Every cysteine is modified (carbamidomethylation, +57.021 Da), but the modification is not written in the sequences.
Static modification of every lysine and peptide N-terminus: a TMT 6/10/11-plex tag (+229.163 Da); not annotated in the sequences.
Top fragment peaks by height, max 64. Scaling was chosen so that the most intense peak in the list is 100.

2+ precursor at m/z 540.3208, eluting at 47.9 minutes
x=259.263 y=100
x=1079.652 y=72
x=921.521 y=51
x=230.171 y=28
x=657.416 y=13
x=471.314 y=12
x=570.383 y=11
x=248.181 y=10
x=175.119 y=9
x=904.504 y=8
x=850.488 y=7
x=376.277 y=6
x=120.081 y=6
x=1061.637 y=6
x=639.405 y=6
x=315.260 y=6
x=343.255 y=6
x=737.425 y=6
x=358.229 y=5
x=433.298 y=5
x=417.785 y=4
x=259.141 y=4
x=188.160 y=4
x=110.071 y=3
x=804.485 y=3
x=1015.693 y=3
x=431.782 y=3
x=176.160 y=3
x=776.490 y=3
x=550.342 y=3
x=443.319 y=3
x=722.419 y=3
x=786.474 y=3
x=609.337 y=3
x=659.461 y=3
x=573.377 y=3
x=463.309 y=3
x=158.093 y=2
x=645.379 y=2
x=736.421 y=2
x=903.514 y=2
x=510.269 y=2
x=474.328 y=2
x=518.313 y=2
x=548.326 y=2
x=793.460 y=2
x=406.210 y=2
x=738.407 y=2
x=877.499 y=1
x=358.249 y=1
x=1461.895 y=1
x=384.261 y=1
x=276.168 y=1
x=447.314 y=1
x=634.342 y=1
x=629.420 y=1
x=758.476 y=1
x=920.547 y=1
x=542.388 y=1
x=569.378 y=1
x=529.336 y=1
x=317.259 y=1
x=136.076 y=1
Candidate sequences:
1. GAIVSFTR - 0.90
Modifications: only the fixed ones
Calculated mass: 1078.6338 Da
Explained intensity: 26%
Backbone bonds with an ion: 7 of 7
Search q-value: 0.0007
Protein match: Uncharacterized oxidoreductase YhdF (yhdF, O07575)
Position in protein: 199-206
Protein's organism: Bacillus subtilis
Neutral mass: 1078.627 Da
Residues the ladder does not order: none
Matched peaks:
m/z 120.08: imm(F)
m/z 158.09: y1-NH3+
m/z 175.12: y1+
m/z 230.17: whole tag
m/z 259.14: y2-NH3+
m/z 276.17: y2+
m/z 358.23: b2+
m/z 406.21: y3-NH3+
m/z 443.32: a3+
m/z 471.31: b3+
m/z 510.27: y4+
m/z 542.39: a4+
m/z 570.38: b4+
m/z 609.34: y5+
m/z 629.42: a5+
m/z 639.41: b5-H2O+
m/z 657.42: b5+
m/z 722.42: y6+
m/z 776.49: a6+
m/z 786.47: b6-H2O+
m/z 793.46: y7+
m/z 804.49: b6+

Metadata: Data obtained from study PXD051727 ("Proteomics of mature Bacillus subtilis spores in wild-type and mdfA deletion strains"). Species of origin: Bacillus subtilis PY79. The sample: strain: PY79; material: mature spores; extract: high pH reversed-phase peptide fraction; fraction: 7. The peptides result from digestion with trypsin. Instrument | Orbitrap Fusion.